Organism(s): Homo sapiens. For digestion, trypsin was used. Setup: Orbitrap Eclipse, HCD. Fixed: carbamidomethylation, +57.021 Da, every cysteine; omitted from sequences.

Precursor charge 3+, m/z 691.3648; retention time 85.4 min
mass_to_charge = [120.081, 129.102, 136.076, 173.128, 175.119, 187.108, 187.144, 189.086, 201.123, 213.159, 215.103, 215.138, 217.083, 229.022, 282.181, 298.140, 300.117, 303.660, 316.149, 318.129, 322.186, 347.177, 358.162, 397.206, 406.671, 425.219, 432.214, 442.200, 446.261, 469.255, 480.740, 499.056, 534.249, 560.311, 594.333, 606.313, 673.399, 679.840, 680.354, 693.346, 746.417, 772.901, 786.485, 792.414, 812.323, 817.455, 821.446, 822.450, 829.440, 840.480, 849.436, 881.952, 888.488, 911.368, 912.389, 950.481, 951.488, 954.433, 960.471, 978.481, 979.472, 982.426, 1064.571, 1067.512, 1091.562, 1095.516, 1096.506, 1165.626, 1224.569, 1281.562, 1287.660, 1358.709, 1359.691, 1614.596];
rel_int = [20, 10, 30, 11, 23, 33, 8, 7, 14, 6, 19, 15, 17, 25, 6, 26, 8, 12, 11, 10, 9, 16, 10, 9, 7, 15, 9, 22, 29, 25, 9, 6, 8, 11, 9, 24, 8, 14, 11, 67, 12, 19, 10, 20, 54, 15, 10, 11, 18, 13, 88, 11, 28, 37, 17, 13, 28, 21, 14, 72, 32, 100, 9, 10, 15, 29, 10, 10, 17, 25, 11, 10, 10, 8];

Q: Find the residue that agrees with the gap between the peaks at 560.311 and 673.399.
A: The spacing comes out at 113.088. That corresponds to leucine or isoleucine (L/I), residue mass 113.084.

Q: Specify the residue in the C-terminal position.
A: Residue: arginine (R).

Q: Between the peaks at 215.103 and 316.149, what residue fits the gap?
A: A difference of 101.046 is observed; it matches threonine (T), residue mass 101.048.

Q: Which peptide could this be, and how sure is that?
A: DVTVLSVAEEQDLLKQER
Conf.: firm

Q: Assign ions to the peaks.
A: 175.12 [y1 +R], 432.21 [y3 +QE], 560.31 [y4 +K], 673.40 [y5 +L], 786.49 [y6 +L], 1287.66 [y10], 1358.71 [y11 +A], 679.84 [y11^2], 772.90 [y13^2 +SV], 829.44 [y14^2 +L], 215.10 [b2 +DV], 316.15 [b3 +T], 298.14 [b3-18], 397.21 [b4-18], 187.11 [a2]